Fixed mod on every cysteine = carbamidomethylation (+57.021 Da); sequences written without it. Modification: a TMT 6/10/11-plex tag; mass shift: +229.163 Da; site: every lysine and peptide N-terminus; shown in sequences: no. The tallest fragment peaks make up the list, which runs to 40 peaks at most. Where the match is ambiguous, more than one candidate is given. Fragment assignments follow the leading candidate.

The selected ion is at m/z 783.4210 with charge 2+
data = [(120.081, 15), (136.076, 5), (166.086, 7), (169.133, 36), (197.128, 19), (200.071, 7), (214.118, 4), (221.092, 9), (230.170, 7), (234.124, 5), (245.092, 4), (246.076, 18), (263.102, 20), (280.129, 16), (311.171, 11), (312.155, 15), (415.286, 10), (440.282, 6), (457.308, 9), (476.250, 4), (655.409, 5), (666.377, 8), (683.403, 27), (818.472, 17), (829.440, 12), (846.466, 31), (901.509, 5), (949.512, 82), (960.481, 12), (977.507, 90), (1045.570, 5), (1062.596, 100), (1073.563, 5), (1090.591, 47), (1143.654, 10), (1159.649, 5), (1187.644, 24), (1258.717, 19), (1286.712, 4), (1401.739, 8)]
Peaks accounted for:
- 120.081: imm F
- 166.086: y1
- 230.170: tag ion
- 263.102: y2-17
- 280.129: y2
- 311.171: int PVN
- 440.282: b2-17
- 457.308: b2
- 476.250: y4
- 655.409: a4
- 666.377: b4-17
- 683.403: b4
- 949.512: a6
- 960.481: b6-17
- 977.507: b6
- 1062.596: a7
- 1073.563: b7-17
- 1090.591: b7
- 1159.649: a8
- 1187.644: b8
- 1258.717: a9
- 1286.712: b9
Likeliest peptide: ARPEFM(ox)LPVNF [75%]; or ARP(ox)EFMLPVNF [25%]
Positional isomers that this scan does not fully resolve.

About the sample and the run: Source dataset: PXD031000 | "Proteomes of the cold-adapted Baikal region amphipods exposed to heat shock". Recorded for this sample: organism: Eulimnogammarus verrucosus; material: whole body; mixed conditions: heat shock (24.6 °C, 24 h), control 6 °C before and after exposition, pooled reference. Protease used: trypsin. The measurements were made on Q Exactive. Fragment m/z values are singly charged equivalents where a charge could be assigned, and as recorded otherwise.